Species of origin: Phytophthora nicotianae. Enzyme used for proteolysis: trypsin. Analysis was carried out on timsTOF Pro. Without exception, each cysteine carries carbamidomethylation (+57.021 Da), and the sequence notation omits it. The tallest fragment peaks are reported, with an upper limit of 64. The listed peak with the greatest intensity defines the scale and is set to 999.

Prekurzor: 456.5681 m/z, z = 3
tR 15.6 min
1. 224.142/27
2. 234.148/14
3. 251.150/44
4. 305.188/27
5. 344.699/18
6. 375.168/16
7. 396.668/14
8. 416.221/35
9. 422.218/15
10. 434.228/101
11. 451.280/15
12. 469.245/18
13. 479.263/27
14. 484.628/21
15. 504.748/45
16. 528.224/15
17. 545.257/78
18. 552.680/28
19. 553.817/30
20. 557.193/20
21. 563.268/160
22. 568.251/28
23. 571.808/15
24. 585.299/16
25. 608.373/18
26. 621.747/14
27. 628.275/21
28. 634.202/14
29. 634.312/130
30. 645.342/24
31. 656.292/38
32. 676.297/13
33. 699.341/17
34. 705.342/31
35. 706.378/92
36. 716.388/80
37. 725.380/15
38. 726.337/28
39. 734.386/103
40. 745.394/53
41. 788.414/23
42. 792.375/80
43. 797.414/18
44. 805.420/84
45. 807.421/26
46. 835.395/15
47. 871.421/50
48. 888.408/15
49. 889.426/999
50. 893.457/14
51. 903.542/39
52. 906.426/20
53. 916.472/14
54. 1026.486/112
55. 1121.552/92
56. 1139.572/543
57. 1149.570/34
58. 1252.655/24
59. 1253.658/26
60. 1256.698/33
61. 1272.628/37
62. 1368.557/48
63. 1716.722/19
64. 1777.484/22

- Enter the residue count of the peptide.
  Number of residues: 13.

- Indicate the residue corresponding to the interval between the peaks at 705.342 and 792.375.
  It works out to 87.033, which fits serine (S) (residue mass 87.032).

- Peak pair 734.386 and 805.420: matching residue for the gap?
  Gap: 71.034 | Match: alanine (A) | Residue mass: 71.037

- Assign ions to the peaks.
  - 234.148: y2 +SK
- 434.228: y4 +EA
- 563.268: y5 +E
- 634.312: y6 +A
- 705.342: y7 +A
- 792.375: y8 +S
- 889.426: y9 +P
- 1026.486: y10 +H
- 1139.572: y11 +L
- 1252.655: y12 +L
- 479.263: b4
- 734.386: b7 +PSA
- 805.420: b8 +A
- 545.257: y5-H2O
- 871.421: y9-H2O
- 504.748: y10-H2O^2
- 1121.552: y11-H2O
- 645.342: b6-H2O
- 251.150: internal LH
- 1253.658: y12 iso1

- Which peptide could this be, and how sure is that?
  DLLHPSAAEEASK (almost certain)

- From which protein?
  40S ribosomal protein S27 (L916_05328, W2JF57), residues 4 to 16 (not unique: other genes encoding it, 1).

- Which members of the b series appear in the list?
  b4, b7 and b8.